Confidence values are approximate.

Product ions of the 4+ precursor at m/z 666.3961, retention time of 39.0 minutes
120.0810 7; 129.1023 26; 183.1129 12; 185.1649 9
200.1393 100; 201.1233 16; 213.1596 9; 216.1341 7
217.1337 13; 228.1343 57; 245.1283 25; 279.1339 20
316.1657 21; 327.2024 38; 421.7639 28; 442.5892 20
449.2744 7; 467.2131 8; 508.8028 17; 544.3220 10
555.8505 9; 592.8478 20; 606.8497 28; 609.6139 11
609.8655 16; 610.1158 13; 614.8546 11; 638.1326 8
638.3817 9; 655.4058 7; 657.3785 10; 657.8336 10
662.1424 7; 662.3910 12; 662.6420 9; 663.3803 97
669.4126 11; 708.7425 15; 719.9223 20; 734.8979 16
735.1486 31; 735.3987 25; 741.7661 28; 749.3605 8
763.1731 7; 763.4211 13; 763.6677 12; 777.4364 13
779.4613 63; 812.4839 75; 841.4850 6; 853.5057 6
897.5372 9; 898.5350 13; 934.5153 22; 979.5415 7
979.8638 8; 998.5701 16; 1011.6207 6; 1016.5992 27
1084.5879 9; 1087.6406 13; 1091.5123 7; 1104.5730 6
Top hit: NLVIVKKGEKDIPGLTDTTVPRRL
Conf.: 99%
Other contenders: nothing close
Modified residues: none
Formula: C118H208N34O35
Backbone bonds with an ion: 12 of 23
Species: Homo sapiens
Peaks accounted for: 183.1129 [TV-H2O internal], 185.1649 [LV-CO internal], 200.1393 [a2], 201.1233 [TV internal], 213.1596 [LV internal], 228.1343 [b2], 327.2024 [b3], 421.7639 [y7 2+], 442.5892 [y12 3+], 609.6139 [y22 4+], 609.8655 [y22 4+ M+1], 610.1158 [y22 4+ M+2], 614.8546 [y11 2+], 662.1424 [precursor-NH3 4+], 662.3910 [precursor-NH3 4+ M+1], 662.6420 [precursor-NH3 4+ M+2], 663.3803 [y12 2+], 669.4126 [b12 2+], 708.7425 [y19 3+], 719.9223 [y13 2+], 741.7661 [y20 3+], 777.4364 [y14 2+], 779.4613 [y21 3+], 812.4839 [y22 3+], 841.4850 [y15 2+], 934.5153 [y17 2+], 998.5701 [y18 2+]

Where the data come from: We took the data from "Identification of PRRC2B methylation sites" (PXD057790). The sample was prepared from Homo sapiens. Conditions of this sample: strain: HEK 293T; extract: chymotrypsin digest. Peptides were produced with chymotrypsin as the protease. The mass spectrometer used was Q Exactive, with HCD as the fragmentation method.